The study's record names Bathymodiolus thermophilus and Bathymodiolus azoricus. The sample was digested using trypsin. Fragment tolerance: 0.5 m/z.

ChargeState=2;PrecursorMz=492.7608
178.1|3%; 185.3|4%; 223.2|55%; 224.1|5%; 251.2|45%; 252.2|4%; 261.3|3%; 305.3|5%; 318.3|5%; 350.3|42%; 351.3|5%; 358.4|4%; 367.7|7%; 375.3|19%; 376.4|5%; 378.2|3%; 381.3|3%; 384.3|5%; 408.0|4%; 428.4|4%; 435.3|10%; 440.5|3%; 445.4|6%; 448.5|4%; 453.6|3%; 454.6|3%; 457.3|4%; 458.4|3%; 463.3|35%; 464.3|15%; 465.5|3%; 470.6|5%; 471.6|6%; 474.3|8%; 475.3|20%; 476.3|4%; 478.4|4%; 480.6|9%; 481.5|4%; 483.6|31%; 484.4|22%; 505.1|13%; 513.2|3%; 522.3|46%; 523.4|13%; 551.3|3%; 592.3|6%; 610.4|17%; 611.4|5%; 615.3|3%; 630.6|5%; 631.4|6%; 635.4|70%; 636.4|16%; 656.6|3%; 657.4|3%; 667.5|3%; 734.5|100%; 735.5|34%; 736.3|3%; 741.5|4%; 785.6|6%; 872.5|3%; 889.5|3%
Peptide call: SYVIFGGNK - confident, 99%
Precursor mass error: -0.6 ppm | Cleavages seen: 6 of 8 | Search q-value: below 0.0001
Peak annotations: 223.2 a2 | 251.2 b2 | 261.3 y2 | 318.3 y3 | 350.3 b3 | 351.3 b3 iso1 | 367.7 y7^2 | 375.3 y4 | 376.4 y4 iso1 | 435.3 a4 | 445.4 b4-H2O | 463.3 b4 | 483.6 p-H2O^2 | 522.3 y5 | 523.4 y5 iso1 | 592.3 b5-H2O | 610.4 b5 | 611.4 b5 iso1 | 635.4 y6 | 636.4 y6 iso1 | 667.5 b6 | 734.5 y7 | 735.5 y7 iso1